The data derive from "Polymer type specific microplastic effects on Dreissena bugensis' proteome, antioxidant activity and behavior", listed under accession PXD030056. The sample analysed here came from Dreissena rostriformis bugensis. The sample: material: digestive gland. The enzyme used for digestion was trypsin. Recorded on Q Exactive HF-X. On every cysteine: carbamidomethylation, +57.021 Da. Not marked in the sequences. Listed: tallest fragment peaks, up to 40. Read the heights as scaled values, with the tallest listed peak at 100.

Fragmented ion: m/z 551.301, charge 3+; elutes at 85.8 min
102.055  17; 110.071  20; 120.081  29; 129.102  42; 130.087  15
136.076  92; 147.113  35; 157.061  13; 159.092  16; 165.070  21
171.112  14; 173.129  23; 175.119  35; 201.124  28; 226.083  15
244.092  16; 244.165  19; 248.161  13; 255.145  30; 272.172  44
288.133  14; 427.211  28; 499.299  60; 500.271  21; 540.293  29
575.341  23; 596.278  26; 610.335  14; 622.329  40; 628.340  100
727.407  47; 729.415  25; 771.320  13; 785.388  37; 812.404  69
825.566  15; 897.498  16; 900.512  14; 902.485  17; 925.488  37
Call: AFAHITGGGLVENIPR
Estimated probability: 99%
Formula: C74H118N22O21
Calculated monoisotopic mass: 1650.8842 Da
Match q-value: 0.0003
Protein match: Phosphoribosylglycinamide synthetase C-domain domain-containing protein (DPMN_129311, A0A9D4JWI8)
Protein positions: 519-534
Measured neutral mass: 1650.881 Da
Order taken from the database: A1-H4, T6-G9, N13-I14
Identified fragments: 175.12 (y1), 272.17 (y2), 499.30 (y4), 628.34 (y5), 727.41 (y6), 427.21 (b4), 540.29 (b5), 812.40 (b9), 925.49 (b10), 255.15 (y2-NH3), 610.34 (y5-H2O), 897.50 (a10), 171.11 (int GL), 226.08 (int EN-H2O), 244.09 (int EN), 102.06 (imm(E)), 110.07 (imm(H)), 120.08 (imm(F))